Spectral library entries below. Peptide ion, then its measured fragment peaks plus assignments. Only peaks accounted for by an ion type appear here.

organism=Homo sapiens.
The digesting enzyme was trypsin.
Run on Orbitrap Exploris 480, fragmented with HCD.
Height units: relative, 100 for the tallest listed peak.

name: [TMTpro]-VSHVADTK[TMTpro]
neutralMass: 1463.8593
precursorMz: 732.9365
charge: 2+
Peak m/z	rel. int. %	Ion
110.0712	46	Imm-H
305.2144	66	intact tag
324.1662	12	internal SHV
376.2878	42	a1
404.2829	100	b1
451.3184	45	y1
491.3144	33	b2
552.3666	64	y2
600.3792	36	a3
610.3634	25	b3-H2O
628.3729	71	b3
667.3948	20	y3
699.4462	13	a4
727.4408	38	b4
738.4306	61	y4
798.4792	22	b5
837.5007	34	y5
913.5037	41	b6
974.5604	16	y6
1061.5918	26	y7
P(correct): 0.99

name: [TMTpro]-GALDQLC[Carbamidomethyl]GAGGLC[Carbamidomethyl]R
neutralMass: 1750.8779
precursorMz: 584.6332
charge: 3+
Peak m/z	rel. int. %	Ion
112.0869	6	Imm-R-NH3
158.0924	8	y1-NH3
175.1189	32	y1
190.0645	4	internal C[Carbamidomethyl]G-CO
218.0593	12	internal C[Carbamidomethyl]G
229.1181	13	internal LD
243.1087	4	internal GAGG
244.0927	15	internal DQ
274.1222	4	internal LC[Carbamidomethyl]
289.0965	9	internal C[Carbamidomethyl]GA
305.2144	10	intact tag
318.1230	23	y2-NH3
335.1496	9	y2
362.2357	18	b1
405.2779	13	a2
431.2068	5	y3-NH3
433.2728	100	b2
448.2331	4	y3
488.2289	7	y4-NH3
505.2553	12	y4
518.3621	10	a3
545.2499	7	y5-NH3
546.3570	82	b3
562.2766	52	y5
633.3137	23	y6
661.3839	88	b4
673.3092	6	y7-NH3
690.3350	89	y7
761.4471	17	a5
789.4423	78	b5
833.3404	8	y8-NH3
850.3654	82	y8
874.5322	4	a6
902.5269	9	b6
963.4495	14	y9
P(correct): 0.99

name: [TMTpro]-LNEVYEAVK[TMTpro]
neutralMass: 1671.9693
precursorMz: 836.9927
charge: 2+
Peak m/z	rel. int. %	Ion
136.0757	22	Imm-Y
244.0929	10	internal NE
293.1134	4	internal YE
305.2144	51	intact tag
343.1613	11	internal NEV
364.1501	6	internal YEA
390.3035	28	a1
418.2986	54	b1
451.3198	100	y1
532.3427	22	b2
550.3881	29	y2
621.4255	36	y3
633.3889	20	a3
661.3842	81	b3
732.4579	22	y4-H2O
750.4680	21	y4
760.4525	65	b4
895.5225	10	y5-H2O
913.5323	30	y5
923.5164	34	b5
1012.5999	12	y6
1024.5608	6	a6
1052.5576	44	b6
1123.5956	38	b7
1141.6445	4	y7
1222.6635	15	b8
1255.6893	8	y8
P(correct): 0.99

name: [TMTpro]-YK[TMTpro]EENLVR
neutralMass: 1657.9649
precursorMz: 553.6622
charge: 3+
Peak m/z	rel. int. %	Ion
112.0869	14	Imm-R-NH3
136.0757	31	Imm-Y
158.0923	16	y1-NH3
175.1189	100	y1
305.2144	26	intact tag
450.7941	7	b2++
468.2749	7	b1
501.3145	18	y4
515.3149	6	b3++
579.8365	11	b4++
630.3564	12	y5
636.8575	22	b5++
P(correct): 0.99